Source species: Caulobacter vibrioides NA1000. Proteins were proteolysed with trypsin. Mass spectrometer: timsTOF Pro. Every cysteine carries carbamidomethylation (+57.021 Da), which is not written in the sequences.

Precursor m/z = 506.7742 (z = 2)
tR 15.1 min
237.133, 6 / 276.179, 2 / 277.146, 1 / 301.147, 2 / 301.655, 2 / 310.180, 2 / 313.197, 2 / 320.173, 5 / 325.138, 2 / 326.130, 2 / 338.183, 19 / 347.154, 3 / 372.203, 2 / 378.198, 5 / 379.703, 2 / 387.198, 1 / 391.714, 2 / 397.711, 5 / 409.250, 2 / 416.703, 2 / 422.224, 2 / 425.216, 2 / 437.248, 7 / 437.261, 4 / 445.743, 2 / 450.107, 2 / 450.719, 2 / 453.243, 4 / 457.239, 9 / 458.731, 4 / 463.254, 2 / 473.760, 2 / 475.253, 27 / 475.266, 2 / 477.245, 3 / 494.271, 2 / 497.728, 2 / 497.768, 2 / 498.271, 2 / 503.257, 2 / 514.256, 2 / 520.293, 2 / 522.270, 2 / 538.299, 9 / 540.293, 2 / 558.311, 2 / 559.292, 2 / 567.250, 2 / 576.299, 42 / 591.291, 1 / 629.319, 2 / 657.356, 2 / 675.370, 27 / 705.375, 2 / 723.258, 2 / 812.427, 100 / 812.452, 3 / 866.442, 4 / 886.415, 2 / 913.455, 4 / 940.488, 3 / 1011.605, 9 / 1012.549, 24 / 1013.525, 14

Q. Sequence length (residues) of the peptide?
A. It has 10 residues.

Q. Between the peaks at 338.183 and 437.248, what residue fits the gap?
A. A residue mass of 99.068, that of valine (V), matches the observed gap of 99.065.

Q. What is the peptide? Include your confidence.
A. SLHVTPSSGK
Conf.: 99%

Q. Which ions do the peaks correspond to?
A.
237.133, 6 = internal HV / 276.179, 2 = ? / 277.146, 1 = ? / 301.147, 2 = ? / 301.655, 2 = ? / 310.180, 2 = ? / 313.197, 2 = ? / 320.173, 5 = b3-H2O / 325.138, 2 = ? / 326.130, 2 = ? / 338.183, 19 = b3 / 347.154, 3 = ? / 372.203, 2 = ? / 378.198, 5 = y4 / 379.703, 2 = ? / 387.198, 1 = ? / 391.714, 2 = ? / 397.711, 5 = y8-H2O 2+ / 409.250, 2 = ? / 416.703, 2 = ? / 422.224, 2 = ? / 425.216, 2 = ? / 437.248, 7 = b4 / 437.261, 4 = ? / 445.743, 2 = ? / 450.107, 2 = ? / 450.719, 2 = ? / 453.243, 4 = ? / 457.239, 9 = y5-H2O / 458.731, 4 = ? / 463.254, 2 = y9 2+ / 473.760, 2 = ? / 475.253, 27 = y5 / 475.266, 2 = ? / 477.245, 3 = ? / 494.271, 2 = ? / 497.728, 2 = ? / 497.768, 2 = precursor-H2O 2+ / 498.271, 2 = precursor-H2O 2+ iso1 / 503.257, 2 = ? / 514.256, 2 = ? / 520.293, 2 = b5-H2O / 522.270, 2 = ? / 538.299, 9 = b5 / 540.293, 2 = ? / 558.311, 2 = ? / 559.292, 2 = ? / 567.250, 2 = ? / 576.299, 42 = y6 / 591.291, 1 = ? / 629.319, 2 = ? / 657.356, 2 = y7-H2O / 675.370, 27 = y7 / 705.375, 2 = ? / 723.258, 2 = ? / 812.427, 100 = y8 / 812.452, 3 = ? / 866.442, 4 = b9 / 886.415, 2 = ? / 913.455, 4 = ? / 940.488, 3 = ? / 1011.605, 9 = ? / 1012.549, 24 = precursor / 1013.525, 14 = ?

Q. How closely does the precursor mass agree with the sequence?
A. Compared with the calculated m/z (506.7747), the error amounts to -1.0 ppm.

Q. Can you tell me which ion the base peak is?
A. m/z 812.427 is due to y8, that is, the last 8 residues (HVTPSSGK), charge 1+.

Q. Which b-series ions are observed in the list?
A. b3, b4, b5 and b9.

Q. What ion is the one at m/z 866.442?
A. m/z 866.442 is assigned as b9, that is, the first 9 residues (SLHVTPSSG), charge 1+.